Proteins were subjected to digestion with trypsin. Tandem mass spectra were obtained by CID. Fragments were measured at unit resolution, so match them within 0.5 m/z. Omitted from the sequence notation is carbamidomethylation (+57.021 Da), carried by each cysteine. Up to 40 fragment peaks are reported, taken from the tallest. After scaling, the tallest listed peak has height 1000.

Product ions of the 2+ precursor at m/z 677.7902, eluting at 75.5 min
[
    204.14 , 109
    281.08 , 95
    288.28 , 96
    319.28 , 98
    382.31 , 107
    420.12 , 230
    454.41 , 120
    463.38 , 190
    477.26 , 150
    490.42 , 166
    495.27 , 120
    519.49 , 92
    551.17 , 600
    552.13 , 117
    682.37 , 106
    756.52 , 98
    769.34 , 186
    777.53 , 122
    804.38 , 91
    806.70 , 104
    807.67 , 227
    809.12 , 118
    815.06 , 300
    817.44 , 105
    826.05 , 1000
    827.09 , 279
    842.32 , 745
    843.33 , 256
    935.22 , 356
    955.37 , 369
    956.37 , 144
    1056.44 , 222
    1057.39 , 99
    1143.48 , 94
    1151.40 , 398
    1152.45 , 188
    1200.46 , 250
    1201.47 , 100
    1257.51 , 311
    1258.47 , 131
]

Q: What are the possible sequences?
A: PGGSTLCMMTDGK (secure)

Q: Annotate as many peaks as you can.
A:
y7: 842.32
y5: 551.17
b11: 1151.40
y8: 955.37
b9: 935.22
y12: 1257.51
y7+i: 843.33
y11: 1200.46
y4: 420.12
y9: 1056.44
b11+i: 1152.45
y8+i: 956.37
y12+i: 1258.47
b6-H2O: 495.27
y5+i: 552.13
y2: 204.14
y6: 682.37
y11+i: 1201.47
y9+i: 1057.39
y3: 319.28
b4-H2O: 281.08
y10: 1143.48
b8: 804.38

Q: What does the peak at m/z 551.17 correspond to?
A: At m/z 551.17 the ion is y5, which denotes the last 5 residues (MTDGK), charge 1+.

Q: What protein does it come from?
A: Activator of Hsp90 ATPase homologue 1/2-like C-terminal domain-containing protein (Bd3667, Q6MH87, Bdellovibrio bacteriovorus), residues 201 to 213.

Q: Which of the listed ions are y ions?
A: y2, y3, y4, y5, y6, y7, y8, y9, y10, y11 and y12.

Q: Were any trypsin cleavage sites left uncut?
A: None were missed.